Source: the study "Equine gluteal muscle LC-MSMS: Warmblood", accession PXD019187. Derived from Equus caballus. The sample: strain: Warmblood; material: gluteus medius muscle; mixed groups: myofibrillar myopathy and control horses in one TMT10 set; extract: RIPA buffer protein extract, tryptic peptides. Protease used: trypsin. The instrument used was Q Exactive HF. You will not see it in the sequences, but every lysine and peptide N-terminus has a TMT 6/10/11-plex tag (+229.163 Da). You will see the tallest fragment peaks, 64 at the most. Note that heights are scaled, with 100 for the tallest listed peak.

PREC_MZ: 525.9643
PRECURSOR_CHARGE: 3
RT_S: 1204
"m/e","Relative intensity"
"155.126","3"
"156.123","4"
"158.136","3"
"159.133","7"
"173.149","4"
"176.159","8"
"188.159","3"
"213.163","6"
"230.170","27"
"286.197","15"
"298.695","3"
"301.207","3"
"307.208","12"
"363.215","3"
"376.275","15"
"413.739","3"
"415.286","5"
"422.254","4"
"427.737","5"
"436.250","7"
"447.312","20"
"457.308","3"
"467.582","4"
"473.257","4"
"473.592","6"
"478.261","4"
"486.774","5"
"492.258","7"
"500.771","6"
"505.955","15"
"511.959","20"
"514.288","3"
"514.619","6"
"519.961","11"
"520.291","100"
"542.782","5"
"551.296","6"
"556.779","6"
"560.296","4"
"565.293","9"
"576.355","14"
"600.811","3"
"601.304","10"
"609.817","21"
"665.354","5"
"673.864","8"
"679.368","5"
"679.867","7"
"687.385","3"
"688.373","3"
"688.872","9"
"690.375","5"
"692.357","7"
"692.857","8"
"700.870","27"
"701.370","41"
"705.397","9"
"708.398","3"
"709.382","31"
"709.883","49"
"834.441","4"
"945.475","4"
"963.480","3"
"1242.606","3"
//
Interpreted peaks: cleaved tag (230.170), b3-NH3 2+ (298.695), b1 (301.207), b3 2+ (307.208), b4-NH3 2+ (363.215), y1 (376.275), b5-NH3 2+ (427.737), b5 2+ (436.250), y2 (447.312), b2 (457.308), b6-NH3 2+ (492.258), b6 2+ (500.771), parent-H2O 3+ (519.961), parent-NH3 3+ (520.291), b7-NH3 2+ (556.779), y7 2+ (560.296), b7 2+ (565.293), y3 (576.355), b8 2+ (600.811), y4-H2O (687.385), y4-NH3 (688.373), y4 (705.397), y5 (834.441), y6-H2O (945.475), y6 (963.480)
Leading candidate: ARREEEEAK
Estimated probability: 0.99
Other contenders: -
PTMs: only the fixed ones
Molecular formula: C60[13C]8H116N18[15N]2O22
Matched intensity: 43%
Neutral mass: 1574.871 Da
Order taken from the database: none